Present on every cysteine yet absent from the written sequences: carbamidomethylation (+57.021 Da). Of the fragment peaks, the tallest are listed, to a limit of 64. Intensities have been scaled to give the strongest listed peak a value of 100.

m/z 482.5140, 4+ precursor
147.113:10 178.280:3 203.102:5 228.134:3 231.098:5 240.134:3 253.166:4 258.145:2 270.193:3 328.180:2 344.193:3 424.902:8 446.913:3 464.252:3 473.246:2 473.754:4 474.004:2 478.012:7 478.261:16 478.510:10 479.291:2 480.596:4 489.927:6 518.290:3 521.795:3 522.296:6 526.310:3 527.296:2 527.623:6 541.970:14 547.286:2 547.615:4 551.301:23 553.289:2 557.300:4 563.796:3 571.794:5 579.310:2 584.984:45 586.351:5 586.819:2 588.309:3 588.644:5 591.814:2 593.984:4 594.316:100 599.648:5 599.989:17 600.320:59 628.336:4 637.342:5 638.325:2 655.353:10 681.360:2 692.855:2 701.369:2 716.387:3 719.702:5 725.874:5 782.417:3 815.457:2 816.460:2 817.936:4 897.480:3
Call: LRQQEIERERELAEK
Estimated confidence: 0.99
Precursor error: -0.7 ppm
Matched intensity: 53%
Bond coverage: 11 of 14
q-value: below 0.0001
Residues whose order the peaks leave open: L1-R2, I6-E7
Interpreted peaks:
y1: 147.113
b2-NH3: 253.166
y2-H2O: 258.145
b2: 270.193
b5++: 328.180
y8+++: 344.193
y10+++: 424.902
b10+++: 446.913
prec-H2O++++: 478.012
prec-NH3++++: 478.261
prec-NH3++++ isotope: 478.510
b11+++: 489.927
b8-H2O++: 518.290
b4: 526.310
b8++: 527.296
b12+++: 527.623
b13+++: 551.301
y13+++: 553.289
y9-NH3++: 571.794
b9++: 591.814
b14+++: 594.316
y10-NH3++: 628.336
b5-H2O: 637.342
b5-NH3: 638.325
b5: 655.353
y11-NH3++: 692.855
y11++: 701.369
b11-NH3++: 725.874
b12-NH3++: 782.417
b13-NH3++: 817.936
b7: 897.480

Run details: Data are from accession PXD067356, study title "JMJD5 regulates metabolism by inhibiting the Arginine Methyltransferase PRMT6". The study covers Homo sapiens and Mus musculus. Digestion: trypsin. Spectra were recorded on Orbitrap Fusion Lumos using HCD fragmentation.